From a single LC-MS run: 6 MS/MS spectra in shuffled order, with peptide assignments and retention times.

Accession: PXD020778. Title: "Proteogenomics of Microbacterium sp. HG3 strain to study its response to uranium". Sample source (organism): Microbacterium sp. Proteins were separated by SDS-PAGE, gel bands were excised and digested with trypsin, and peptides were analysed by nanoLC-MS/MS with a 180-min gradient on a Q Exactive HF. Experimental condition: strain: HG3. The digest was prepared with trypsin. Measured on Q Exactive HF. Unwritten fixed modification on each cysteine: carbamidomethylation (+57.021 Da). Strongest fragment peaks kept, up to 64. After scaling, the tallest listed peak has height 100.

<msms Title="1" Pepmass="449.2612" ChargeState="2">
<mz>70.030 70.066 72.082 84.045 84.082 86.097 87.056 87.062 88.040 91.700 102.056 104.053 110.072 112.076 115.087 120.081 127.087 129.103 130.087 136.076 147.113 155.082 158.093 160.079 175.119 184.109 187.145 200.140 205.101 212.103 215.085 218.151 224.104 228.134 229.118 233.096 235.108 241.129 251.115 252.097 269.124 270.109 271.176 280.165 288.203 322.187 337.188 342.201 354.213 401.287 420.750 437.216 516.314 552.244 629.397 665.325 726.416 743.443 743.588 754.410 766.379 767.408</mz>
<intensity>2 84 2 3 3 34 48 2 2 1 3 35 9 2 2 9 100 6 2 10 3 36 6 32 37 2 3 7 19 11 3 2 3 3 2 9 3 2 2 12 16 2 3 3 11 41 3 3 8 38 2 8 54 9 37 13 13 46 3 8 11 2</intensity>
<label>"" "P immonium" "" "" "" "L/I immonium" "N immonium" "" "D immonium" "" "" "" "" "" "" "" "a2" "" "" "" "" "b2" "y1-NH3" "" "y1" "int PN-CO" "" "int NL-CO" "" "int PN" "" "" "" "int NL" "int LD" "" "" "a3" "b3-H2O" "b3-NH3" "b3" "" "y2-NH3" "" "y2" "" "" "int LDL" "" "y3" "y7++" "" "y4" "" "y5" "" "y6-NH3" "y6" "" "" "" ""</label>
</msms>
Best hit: GPNLDLLR [probable]; alternatively GPNIDLLR [unlikely]
RT (min): 54.2

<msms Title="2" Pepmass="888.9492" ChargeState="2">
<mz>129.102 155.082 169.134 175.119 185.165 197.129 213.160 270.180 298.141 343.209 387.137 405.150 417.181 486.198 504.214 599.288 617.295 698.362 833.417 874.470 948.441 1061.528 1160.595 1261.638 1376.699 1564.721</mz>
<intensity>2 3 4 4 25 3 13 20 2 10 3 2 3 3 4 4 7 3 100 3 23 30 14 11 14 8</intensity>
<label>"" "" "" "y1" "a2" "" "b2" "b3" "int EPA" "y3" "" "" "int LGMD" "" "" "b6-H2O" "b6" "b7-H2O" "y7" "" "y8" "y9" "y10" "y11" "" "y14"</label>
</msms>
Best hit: VLGMDTVIDPYTEPAR [confident]
RT (min): 82.4

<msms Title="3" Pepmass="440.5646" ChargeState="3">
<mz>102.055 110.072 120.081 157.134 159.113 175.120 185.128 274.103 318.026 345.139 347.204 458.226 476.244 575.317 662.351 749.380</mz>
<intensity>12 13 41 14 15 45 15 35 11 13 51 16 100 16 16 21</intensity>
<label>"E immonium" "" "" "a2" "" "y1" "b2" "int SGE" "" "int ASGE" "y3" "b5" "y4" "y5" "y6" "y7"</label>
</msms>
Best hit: LASGEISSVEATR [confident]
RT (min): 31.7

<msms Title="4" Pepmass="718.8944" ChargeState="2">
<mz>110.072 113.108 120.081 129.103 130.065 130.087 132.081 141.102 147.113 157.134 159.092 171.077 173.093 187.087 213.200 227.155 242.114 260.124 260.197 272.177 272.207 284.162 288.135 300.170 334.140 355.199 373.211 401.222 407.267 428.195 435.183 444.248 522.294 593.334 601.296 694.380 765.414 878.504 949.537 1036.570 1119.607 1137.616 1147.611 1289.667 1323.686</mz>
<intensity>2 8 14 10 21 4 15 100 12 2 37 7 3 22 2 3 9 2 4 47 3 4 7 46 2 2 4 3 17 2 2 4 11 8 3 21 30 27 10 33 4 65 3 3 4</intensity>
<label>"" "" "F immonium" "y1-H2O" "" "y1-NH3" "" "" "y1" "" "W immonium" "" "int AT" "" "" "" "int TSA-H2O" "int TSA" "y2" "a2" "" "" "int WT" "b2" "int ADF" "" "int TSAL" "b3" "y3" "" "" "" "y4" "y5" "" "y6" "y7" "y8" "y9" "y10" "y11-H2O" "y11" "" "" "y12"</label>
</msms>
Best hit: IWTSALATADFLK [confident]
RT (min): 93.2

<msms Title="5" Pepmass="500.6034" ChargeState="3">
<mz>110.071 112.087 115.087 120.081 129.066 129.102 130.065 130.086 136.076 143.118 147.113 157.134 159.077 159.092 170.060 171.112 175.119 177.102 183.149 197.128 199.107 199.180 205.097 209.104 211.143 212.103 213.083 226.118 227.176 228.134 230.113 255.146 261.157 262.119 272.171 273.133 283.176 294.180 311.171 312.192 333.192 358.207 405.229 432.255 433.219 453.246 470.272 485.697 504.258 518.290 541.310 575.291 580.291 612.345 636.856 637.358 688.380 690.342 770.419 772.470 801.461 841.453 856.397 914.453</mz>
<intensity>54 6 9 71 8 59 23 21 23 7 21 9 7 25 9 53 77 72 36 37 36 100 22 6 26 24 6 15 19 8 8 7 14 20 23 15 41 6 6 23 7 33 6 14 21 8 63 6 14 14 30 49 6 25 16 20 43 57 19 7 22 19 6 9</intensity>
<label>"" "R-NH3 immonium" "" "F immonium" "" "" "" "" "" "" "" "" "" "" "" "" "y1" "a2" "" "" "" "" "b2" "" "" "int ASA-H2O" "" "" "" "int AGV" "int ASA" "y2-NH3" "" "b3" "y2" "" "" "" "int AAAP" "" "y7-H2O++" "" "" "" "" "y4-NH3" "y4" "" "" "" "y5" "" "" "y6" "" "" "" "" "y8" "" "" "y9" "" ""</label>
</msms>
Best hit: GFGAGVAVASAAAPTPR [confident]
Likely interfering peptide: TPLIAGNWK (2+), giving 147.11 is y1, 199.11 is b2, 312.19 is b3, 504.26 is y4, 575.29 is y5, 688.38 is y6, 801.46 is y7
RT (min): 49.7

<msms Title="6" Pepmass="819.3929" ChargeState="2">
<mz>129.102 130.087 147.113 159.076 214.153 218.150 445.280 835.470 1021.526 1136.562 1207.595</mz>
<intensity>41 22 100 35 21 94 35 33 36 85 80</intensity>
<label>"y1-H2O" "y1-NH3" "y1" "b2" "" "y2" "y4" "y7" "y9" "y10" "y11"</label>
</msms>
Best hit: ASGNTADADKFDNLAK [confident]
RT (min): 25.4